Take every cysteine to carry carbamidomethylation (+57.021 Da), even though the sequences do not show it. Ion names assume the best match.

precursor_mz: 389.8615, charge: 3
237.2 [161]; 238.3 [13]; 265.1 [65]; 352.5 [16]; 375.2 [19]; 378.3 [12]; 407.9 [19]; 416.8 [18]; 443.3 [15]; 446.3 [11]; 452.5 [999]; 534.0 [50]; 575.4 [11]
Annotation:
m/z 237.2: a(2)
m/z 265.1: b(2)
m/z 452.5: y(8)++
m/z 534.0: y(9)++
Ranked matches:
1. TYAEKEAAER: 0.99
Calculated mass: 1166.5568 Da | Organism: Rhizobium leguminosarum | Precursor neutral mass: 1166.563 Da | Order taken from the database: A3-R10

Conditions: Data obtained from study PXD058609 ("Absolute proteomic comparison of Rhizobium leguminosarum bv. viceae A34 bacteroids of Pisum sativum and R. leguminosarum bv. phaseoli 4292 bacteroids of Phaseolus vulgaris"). Experimental condition: material: root nodule bacteroids. Enzyme used for proteolysis: trypsin. Data were collected with CID fragmentation on LTQ Orbitrap. Fragments were measured at unit resolution, so match them within 0.5 m/z.